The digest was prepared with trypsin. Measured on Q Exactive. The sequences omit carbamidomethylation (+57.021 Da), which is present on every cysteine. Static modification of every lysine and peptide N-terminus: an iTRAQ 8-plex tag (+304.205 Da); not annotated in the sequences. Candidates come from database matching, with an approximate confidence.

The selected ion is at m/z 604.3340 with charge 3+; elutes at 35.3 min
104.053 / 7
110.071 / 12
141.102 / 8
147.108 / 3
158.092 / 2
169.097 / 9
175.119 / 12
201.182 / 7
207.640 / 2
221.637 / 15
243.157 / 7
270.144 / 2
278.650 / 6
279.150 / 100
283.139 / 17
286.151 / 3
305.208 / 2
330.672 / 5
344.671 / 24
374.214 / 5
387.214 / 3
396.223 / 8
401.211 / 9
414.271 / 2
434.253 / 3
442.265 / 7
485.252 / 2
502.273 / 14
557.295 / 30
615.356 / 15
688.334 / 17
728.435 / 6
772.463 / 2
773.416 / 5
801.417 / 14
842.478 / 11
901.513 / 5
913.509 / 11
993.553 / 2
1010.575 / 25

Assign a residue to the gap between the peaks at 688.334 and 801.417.
The match is leucine or isoleucine (L/I): gap 113.083, residue mass 113.084.

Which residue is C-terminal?
That is arginine (R).

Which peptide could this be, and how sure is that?
1. HDMLPANLLQAQR | 99%

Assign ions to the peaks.
104.053 is immonium M; 110.071 is immonium H; 141.102 is internal PA-CO; 158.092 is y(1)-NH3; 169.097 is internal PA; 175.119 is y(1); 221.637 is b(1)++; 270.144 is b(2)-H2O++; 279.150 is b(2)++; 283.139 is internal PAN; 286.151 is y(2)-NH3; 305.208 is tag ion; 344.671 is b(3)++; 374.214 is y(3); 396.223 is internal LPAN; 401.211 is b(4)++; 414.271 is a(1); 442.265 is b(1); 485.252 is b(6)++; 502.273 is y(4); 557.295 is b(2); 615.356 is y(5); 688.334 is b(3); 728.435 is y(6); 801.417 is b(4); 842.478 is y(7); 913.509 is y(8); 993.553 is y(9)-NH3; 1010.575 is y(9)

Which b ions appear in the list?
b1, b2, b3, b4 and b6.

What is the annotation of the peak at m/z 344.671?
mz=344.671; ion=b(3)++; description=the first 3 residues (HDM), charge 2+

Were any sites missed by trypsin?
Missed cleavages: none.

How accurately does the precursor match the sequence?
The expected m/z is 604.3348, making the error -1.4 ppm.